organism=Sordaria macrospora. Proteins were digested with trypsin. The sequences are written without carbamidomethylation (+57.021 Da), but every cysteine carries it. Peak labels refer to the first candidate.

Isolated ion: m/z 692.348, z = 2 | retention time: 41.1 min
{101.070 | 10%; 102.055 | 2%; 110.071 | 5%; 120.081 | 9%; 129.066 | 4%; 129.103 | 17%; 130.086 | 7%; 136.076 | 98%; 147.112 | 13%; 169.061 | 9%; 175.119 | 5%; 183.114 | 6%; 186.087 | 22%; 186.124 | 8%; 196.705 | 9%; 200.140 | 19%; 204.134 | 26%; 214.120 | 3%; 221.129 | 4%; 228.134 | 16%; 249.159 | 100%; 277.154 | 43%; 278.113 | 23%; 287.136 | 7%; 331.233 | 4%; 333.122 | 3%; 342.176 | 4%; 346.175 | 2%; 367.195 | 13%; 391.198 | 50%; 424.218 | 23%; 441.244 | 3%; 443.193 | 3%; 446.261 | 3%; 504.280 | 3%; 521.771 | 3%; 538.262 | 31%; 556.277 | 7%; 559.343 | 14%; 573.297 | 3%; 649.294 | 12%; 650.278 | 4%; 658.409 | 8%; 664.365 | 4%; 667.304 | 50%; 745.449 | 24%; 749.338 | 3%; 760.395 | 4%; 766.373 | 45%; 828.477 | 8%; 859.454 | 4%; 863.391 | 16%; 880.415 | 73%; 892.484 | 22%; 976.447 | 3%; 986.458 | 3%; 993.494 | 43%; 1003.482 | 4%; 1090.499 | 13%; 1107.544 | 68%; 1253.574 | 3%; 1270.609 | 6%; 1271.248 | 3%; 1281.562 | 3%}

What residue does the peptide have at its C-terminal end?
Residue: lysine (K).

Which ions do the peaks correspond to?
y1 147.112, y2 204.134, y3 367.195, y4 424.218, y5 538.262, y6 667.304, y7 766.373, y8 880.415, y9 993.494, y10 1107.544, y11 1270.609, b2 277.154, b3 391.198, b4 504.280, y1-H2O 129.103, y1-NH3 130.086, y2-H2O 186.124, y6-H2O 649.294, y6-NH3 650.278, y8-NH3 863.391, y11-NH3 1253.574, a2 249.159, int NL-CO 200.140, int NV 214.120, int NL 228.134, int YN 278.113, int NLN 342.176, int NLNV 441.244, immonium E 102.055, immonium Y 136.076

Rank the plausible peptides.
  LYNLNVENGYGK (very high, 99%)

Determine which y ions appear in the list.
y1, y2, y3, y4, y5, y6, y7, y8, y9, y10 and y11.